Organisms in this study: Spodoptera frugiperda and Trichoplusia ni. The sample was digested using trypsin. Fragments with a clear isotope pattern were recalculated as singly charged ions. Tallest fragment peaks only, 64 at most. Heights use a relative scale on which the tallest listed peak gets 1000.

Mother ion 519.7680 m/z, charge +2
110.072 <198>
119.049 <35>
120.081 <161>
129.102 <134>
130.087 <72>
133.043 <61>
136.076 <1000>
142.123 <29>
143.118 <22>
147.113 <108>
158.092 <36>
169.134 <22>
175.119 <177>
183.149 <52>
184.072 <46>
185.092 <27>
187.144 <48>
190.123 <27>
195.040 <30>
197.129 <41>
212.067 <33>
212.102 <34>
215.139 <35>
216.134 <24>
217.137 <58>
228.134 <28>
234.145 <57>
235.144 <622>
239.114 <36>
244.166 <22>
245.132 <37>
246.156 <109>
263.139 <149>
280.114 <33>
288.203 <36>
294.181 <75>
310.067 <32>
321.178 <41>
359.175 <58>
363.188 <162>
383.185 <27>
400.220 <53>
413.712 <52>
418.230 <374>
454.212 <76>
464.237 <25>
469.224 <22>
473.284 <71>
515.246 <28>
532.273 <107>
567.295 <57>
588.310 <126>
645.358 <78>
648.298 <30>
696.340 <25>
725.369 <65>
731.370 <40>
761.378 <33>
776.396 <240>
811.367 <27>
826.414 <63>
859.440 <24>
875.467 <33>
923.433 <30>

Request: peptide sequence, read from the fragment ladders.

The precursor at m/z 519.7680 with charge 2+ has a neutral mass of 1037.521 Da.

The y series goes from the C-terminus, and its starting value is water plus a proton (19.018):
y1 147.113: +128.095 = K
y2 234.145: +87.032 = S
y3 321.178: +87.033 = S
y4 418.230: +97.052 = P
y5 532.273: +114.043 = N
y6 645.358: +113.085 = L/I
y7 776.396: +131.038 = M
y8 875.467: +99.071 = V
Between the last y ion and the whole peptide (MH+): 163.06 = Y

The peptide matched here is YVMLNPSSK; its mass is calculated as 1037.522 Da. Telling L from I takes more than these masses.

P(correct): 0.99
Ion assignments: 147.113: y1 | 234.145: y2 | 321.178: y3 | 418.230: y4 | 532.273: y5 | 645.358: y6 | 776.396: y7 | 875.467: y8 | 263.139: b2 | 129.102: y1-18 | 130.087: y1-17 | 216.134: y2-18 | 400.220: y4-18 | 515.246: y5-17 | 245.132: b2-18 | 235.144: a2 | 185.092: internal PS | 212.102: internal NP | 228.134: internal LN | 359.175: internal MLN | 136.076: immonium Y